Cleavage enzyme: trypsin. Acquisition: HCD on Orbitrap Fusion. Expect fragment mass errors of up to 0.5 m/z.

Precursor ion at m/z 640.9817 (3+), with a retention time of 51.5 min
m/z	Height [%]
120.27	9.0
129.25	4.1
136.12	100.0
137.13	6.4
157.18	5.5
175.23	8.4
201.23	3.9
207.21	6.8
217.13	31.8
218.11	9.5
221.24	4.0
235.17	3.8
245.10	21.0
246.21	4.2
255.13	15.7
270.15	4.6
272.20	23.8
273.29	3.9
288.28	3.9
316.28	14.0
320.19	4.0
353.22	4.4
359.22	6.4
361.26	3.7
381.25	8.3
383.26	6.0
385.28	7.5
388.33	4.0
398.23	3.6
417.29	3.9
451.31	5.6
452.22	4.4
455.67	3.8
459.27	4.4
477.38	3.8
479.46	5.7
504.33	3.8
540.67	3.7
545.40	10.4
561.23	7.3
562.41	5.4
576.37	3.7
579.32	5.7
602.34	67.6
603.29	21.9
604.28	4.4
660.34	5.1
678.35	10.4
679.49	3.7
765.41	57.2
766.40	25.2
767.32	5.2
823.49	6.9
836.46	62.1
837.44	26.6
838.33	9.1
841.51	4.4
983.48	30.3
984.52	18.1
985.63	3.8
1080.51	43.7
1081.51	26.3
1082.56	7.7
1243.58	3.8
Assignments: 175.23: y1 +R, 272.20: y2 +P, 385.28: y3 +I, 545.40: y4 +C[Carbamidomethyl], 602.34: y5 +G, 765.41: y6 +Y, 383.26: y6(2+), 836.46: y7 +A, 983.48: y8 +F, 1080.51: y9 +P, 1243.58: y10 +Y, 320.19: b3 +VGY, 678.35: b7, 841.51: b8 +Y, 255.13: y2-NH3, 823.49: b8-H2O, 120.27: imm. F, 136.12: imm. Y, 603.29: y5+i, 679.49: b7+i, 766.40: y6+i, 837.44: y7+i, 984.52: y8+i, 1081.51: y9+i
Match: VGYSSLAYPFAYGC[Carbamidomethyl]IPR
Reliability: near certain, 99%
Next best: none in contention
Precursor mass error: -0.4 ppm